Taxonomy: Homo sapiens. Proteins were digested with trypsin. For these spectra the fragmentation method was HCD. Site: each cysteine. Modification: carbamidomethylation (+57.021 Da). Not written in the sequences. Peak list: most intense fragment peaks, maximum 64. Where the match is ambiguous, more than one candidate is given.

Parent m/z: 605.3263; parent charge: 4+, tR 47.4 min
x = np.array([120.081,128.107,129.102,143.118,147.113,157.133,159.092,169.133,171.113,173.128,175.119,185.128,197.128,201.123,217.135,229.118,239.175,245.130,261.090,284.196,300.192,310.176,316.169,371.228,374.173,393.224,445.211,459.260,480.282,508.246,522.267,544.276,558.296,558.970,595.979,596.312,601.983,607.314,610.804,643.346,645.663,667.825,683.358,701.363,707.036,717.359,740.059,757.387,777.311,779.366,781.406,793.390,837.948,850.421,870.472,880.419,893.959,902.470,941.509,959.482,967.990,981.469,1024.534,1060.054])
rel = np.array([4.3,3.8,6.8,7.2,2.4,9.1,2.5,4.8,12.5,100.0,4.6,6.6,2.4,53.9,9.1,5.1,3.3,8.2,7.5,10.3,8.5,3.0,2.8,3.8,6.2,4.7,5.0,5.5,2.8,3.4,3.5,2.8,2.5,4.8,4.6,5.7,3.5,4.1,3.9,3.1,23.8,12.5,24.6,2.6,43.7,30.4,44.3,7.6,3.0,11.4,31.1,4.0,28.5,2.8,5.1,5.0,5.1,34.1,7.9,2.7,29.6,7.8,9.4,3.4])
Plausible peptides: {"SLVALMELKVNGRLDQEEFAR": 0.99}
Molecular formula: C105H176N30O33S; Error: +1.0 ppm; Share of listed intensity explained: 85%; From protein: Calpain-13 (CAPN13, Q6MZZ7); Position in protein: 545-565; Neutral mass: 2417.276 Da
Fragment assignments: imm F at 120.081 | VA-CO internal at 143.118 | AL-CO internal at 157.133 | VA internal at 171.113 | a2 at 173.128 | y1 at 175.119 | AL internal at 185.128 | b2 at 201.123 | LM-CO internal at 217.135 | LD internal at 229.118 | LM internal at 245.130 | ME internal at 261.090 | LVA internal at 284.196 | b3 at 300.192 | ALM internal at 316.169 | b4 at 371.228 | LME internal at 374.173 | y3 at 393.224 | ALME internal at 445.211 | y4 at 522.267 | y14^3 at 558.970 | y15^3 at 601.983 | y10^2 at 610.804 | y16^3 at 645.663 | y11^2 at 667.825 | y17^3 at 683.358 | y18^3 at 707.036 | y12^2 at 717.359 | y19^3 at 740.059 | y6 at 779.366 | y13^2 at 781.406 | y14^2 at 837.948 | y15-NH3^2 at 893.959 | y15^2 at 902.470 | y16-NH3^2 at 959.482 | y16^2 at 967.990 | y17^2 at 1024.534 | y18^2 at 1060.054